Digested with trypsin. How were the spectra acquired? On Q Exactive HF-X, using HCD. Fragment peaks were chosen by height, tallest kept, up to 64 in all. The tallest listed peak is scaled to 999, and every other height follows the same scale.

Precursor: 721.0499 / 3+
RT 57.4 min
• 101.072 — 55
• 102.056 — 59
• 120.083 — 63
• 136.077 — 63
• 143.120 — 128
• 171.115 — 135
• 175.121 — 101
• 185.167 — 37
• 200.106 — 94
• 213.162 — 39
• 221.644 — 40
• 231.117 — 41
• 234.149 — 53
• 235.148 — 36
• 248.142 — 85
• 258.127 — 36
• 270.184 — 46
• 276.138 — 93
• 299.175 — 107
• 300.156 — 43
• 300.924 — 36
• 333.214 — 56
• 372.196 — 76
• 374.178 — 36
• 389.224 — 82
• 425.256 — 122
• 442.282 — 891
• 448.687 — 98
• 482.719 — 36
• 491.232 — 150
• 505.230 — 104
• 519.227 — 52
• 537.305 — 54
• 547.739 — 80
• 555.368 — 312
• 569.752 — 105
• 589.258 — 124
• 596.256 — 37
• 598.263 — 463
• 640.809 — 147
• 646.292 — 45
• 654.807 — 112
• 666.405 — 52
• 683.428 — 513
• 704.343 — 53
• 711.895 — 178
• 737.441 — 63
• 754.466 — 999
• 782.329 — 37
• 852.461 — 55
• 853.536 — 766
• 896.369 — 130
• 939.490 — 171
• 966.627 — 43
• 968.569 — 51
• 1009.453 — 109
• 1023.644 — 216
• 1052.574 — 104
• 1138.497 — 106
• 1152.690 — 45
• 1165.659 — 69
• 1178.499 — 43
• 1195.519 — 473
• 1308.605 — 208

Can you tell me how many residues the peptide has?
It contains 20 residues.

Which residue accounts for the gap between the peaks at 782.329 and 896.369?
Observed 114.040, residue mass 114.043, matched to asparagine (N).

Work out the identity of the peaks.
y1 +R	175.121
y4 +PGI	442.282
y4^2	221.644
y5 +I	555.368
y6 +Q	683.428
y7 +A	754.466
y8 +V	853.536
y9 +I	966.627
y10 +G	1023.644
y11 +E	1152.690
b5	596.256
b7 +AD	782.329
b8 +N	896.369
b8^2	448.687
b9 +L	1009.453
b9^2	505.230
b10 +E	1138.497
b10^2	569.752
b11 +G	1195.519
b11^2	598.263
b12 +I	1308.605
b12^2	654.807
b13^2 +V	704.343
y4-17	425.256
y6-17	666.405
y7-17	737.441
b11-17	1178.499
b11-18^2	589.258
b12-17^2	646.292
a2	171.115
a3	300.156
int IV-28	185.167
int AQ	200.106
int IV	213.162
int GIV	270.184
int VAQ	299.175
Q immonium	101.072
E immonium	102.056

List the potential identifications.
1) TPEMHADNLEGIVAQIPGIR (very strong)
Likely also present: QFLLSDTVGFVSK/2 at m/z 720.90, with y2 234.149, b2 276.138, b3 389.224, y8 852.461, y9 939.490, y10 1052.574, y11 1165.659